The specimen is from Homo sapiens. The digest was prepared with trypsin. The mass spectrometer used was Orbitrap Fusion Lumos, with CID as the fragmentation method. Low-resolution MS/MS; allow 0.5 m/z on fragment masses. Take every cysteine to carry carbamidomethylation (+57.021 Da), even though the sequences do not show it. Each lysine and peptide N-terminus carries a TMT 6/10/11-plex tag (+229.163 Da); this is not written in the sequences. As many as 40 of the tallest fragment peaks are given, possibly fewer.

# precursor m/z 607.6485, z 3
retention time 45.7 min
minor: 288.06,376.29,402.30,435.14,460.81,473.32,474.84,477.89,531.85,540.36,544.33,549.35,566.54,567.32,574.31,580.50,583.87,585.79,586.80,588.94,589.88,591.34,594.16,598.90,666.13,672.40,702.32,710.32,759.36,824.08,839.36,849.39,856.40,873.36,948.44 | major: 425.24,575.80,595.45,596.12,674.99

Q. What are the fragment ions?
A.
- 402.30: y3
- 473.32: y4
- 544.33: y5
- 672.40: y6
- 759.36: y7
- 873.36: y8
- 574.31: b3
- 702.32: b4
- 849.39: b5
- 425.24: b5(2+)
- 948.44: b6
- 531.85: b7(2+)
- 674.99: b10(2+)
- 710.32: b11(2+)
- 856.40: y8-NH3

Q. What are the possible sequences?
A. CIAQM(ox)VNSQAANIR
Assignment confidence: near certain

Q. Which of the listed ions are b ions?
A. b3, b4, b5, b6, b7, b10 and b11.

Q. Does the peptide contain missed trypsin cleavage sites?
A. It has none.